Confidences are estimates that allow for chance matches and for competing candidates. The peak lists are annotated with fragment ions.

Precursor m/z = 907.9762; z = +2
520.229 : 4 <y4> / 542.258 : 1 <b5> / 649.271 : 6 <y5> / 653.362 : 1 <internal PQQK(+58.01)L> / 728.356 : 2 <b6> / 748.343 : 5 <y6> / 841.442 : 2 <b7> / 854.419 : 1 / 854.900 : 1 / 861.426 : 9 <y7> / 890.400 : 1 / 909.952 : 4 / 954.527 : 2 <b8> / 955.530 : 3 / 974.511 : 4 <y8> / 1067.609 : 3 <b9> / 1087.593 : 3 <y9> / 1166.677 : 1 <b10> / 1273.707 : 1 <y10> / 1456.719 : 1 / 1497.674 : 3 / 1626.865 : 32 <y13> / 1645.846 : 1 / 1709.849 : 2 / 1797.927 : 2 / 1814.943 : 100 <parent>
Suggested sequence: TSPQQK(+58.01)LIIVEGC(+57.02)QR
Match confidence: 75%
Precursor neutral mass: 1813.938 Da

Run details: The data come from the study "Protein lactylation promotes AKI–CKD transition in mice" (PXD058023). Derived from Mus musculus. Sample conditions: material: kidney. The digestion used trypsin. Spectra from timsTOF Pro. Multiply charged fragments may be listed at their singly charged m/z, since the data were charge-deconvoluted.